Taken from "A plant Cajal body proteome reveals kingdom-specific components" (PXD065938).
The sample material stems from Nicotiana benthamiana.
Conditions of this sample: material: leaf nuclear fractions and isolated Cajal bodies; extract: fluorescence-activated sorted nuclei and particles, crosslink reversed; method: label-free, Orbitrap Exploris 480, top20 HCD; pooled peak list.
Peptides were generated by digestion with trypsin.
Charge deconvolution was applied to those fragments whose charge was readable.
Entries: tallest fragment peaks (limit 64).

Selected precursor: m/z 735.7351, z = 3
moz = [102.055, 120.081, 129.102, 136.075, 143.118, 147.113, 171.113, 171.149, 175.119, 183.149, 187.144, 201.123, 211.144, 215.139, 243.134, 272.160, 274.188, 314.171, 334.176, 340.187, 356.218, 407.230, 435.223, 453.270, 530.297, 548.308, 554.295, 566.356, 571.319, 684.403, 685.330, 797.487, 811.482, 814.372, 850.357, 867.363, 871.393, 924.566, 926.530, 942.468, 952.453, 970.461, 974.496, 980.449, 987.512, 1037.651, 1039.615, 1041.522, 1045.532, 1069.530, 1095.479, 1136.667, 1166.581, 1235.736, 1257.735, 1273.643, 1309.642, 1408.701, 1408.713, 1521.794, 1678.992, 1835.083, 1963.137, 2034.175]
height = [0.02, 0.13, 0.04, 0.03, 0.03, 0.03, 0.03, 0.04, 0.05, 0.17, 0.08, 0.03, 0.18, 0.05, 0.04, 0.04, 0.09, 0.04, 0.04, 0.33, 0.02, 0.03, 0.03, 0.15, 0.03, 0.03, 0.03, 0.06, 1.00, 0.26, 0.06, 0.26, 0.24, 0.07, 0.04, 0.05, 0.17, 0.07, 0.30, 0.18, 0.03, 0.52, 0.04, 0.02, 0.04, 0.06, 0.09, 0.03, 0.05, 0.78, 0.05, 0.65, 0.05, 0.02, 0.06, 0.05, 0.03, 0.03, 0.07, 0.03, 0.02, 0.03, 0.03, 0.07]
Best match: FTEHGIEGVVPLELLPAEVR - 0.99
Mods: none; Calculated monoisotopic mass: 2204.1841 Da; Precursor mass error: -0.3 ppm; Share of listed intensity explained: 80%; Cleavages seen: 12 of 19; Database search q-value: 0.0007; From protein: THO complex subunit 1 isoform X1 (LOC104222030, A0A1U7VUG1); Protein positions: 473-492; Neutral mass: 2204.183 Da
Peak labels:
m/z 102.055: Imm-E
m/z 120.081: Imm-F
m/z 143.118: internal-GI-CO
m/z 171.113: internal-GI
m/z 175.119: y1
m/z 183.149: internal-PL-CO
m/z 211.144: internal-PL
m/z 215.139: internal-IE-CO
m/z 243.134: internal-IE
m/z 274.188: y2
m/z 340.187: internal-PLE
m/z 356.218: internal-LEL
m/z 453.270: internal-PLEL
m/z 554.295: y5-NH3
m/z 566.356: internal-PLELL
m/z 571.319: y5
m/z 684.403: y6
m/z 685.330: b6
m/z 797.487: y7
m/z 814.372: b7
m/z 871.393: b8
m/z 926.530: y8
m/z 942.468: a9
m/z 952.453: b9-H2O
m/z 970.461: b9
m/z 1039.615: y9
m/z 1069.530: b10
m/z 1136.667: y10
m/z 1166.581: b11
m/z 1235.736: y11
m/z 1408.713: b13
m/z 1521.794: b14